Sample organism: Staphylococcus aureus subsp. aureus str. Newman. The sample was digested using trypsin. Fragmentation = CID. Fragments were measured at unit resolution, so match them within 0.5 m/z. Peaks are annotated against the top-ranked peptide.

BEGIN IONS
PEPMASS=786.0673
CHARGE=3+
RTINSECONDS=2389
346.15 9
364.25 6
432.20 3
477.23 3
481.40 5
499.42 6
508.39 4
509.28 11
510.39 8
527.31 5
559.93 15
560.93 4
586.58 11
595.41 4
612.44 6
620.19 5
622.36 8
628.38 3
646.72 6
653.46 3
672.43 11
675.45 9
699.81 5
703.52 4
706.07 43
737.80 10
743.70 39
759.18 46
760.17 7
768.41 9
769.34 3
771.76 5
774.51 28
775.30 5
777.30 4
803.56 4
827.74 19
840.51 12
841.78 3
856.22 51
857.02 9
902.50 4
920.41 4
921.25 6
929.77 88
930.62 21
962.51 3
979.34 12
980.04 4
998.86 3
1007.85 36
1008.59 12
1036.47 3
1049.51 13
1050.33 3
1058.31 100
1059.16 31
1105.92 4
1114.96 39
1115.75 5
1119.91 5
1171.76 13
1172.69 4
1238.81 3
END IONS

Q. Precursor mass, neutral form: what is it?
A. 2355.180 Da, where the mass equals 3 times (m/z − 1.00728).

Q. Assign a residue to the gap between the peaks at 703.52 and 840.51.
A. For a gap of 136.99, the match is histidine (H), with residue mass 137.06.

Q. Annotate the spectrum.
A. 962.51 y9+, 559.93 y10++ +R, 759.18 y14++, 827.74 y15++ +H, 856.22 y16++ +G, 929.77 y17++ +F, 1007.85 y19++ +GV, 672.43 y19+++, 1058.31 y20++ +T, 706.07 y20+++, 1114.96 y21++ +L, 743.70 y21+++, 499.42 b5+, 703.52 b7+ +FG, 840.51 b8+ +H, 1036.47 b10+ +PV, 1238.81 b12+ +SD, 481.40 b5-H2O+, 628.38 b6-H2O+, 675.45 a7+, 1008.59 a10+, 979.34 y18++ or b18++

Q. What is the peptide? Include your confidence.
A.
- KLTGVFGHPVSDRENSMTAGPR 0.99

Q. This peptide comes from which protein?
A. Catalase-like protein (katB, Q9L4S2), residues 7 to 28 (shared; other genes: 7).

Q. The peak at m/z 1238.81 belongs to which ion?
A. The ion observed at m/z 1238.81 is b12+. It represents the first 12 residues (KLTGVFGHPVSD), charge 1+.